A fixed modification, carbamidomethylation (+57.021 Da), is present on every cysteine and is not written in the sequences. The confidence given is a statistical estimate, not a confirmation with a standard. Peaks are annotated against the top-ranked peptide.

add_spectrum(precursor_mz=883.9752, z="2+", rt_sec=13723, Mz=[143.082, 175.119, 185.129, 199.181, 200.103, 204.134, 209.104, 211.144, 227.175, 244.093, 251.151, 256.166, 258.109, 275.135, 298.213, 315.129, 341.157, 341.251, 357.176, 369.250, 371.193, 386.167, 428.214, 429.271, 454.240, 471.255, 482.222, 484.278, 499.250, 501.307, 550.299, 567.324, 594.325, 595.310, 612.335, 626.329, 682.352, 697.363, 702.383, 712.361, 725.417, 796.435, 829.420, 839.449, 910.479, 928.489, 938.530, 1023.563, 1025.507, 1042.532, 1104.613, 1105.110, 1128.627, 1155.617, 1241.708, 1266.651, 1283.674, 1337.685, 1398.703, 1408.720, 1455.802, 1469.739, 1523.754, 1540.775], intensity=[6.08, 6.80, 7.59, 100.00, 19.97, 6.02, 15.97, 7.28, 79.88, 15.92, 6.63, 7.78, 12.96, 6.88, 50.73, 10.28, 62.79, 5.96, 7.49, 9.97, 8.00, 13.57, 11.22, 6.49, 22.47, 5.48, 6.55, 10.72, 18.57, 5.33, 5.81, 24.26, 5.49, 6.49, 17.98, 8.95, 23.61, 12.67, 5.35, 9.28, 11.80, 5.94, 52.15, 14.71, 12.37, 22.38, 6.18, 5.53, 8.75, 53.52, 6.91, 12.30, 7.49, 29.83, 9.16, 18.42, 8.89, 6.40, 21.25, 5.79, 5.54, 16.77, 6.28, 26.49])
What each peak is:
341.157	y3 +HAN
454.240	y4 +L
567.324	y5 +L
682.352	y6 +D
829.420	y7 +F
928.489	y8 +V
1042.532	y9 +N
1155.617	y10 +L
1283.674	y11 +Q
1398.703	y12 +D
1469.739	y13 +A
1540.775	y14 +A
227.175	b2 +LI
298.213	b3 +A
369.250	b4 +A
484.278	b5 +D
612.335	b6 +Q
725.417	b7 +L
938.530	b9 +NV
550.299	y5-NH3
910.479	y8-H2O
1025.507	y9-NH3
1266.651	y11-NH3
1523.754	y14-NH3
594.325	b6-H2O
595.310	b6-NH3
199.181	a2
143.082	internal-AA
185.129	internal-IA
209.104	internal-HA
244.093	internal-DQ
251.151	internal-LH
256.166	internal-IAA
258.109	internal-AAD
315.129	internal-ADQ
357.176	internal-DQL
371.193	internal-IAAD
386.167	internal-AADQ
428.214	internal-ADQL
Peptide matches:
1. LIAADQLNVFDLLHAN (0.99)
Modifications: none
Elemental formula: C80H127N21O24
Theoretical neutral mass: 1765.9363 Da
Precursor error: -0.2 ppm
Matched intensity: 80%
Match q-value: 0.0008
Specificity: one end was not made by the enzyme

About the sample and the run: Proteolytic enzyme: trypsin. For these measurements the instrument was Q Exactive and fragmentation was done by HCD.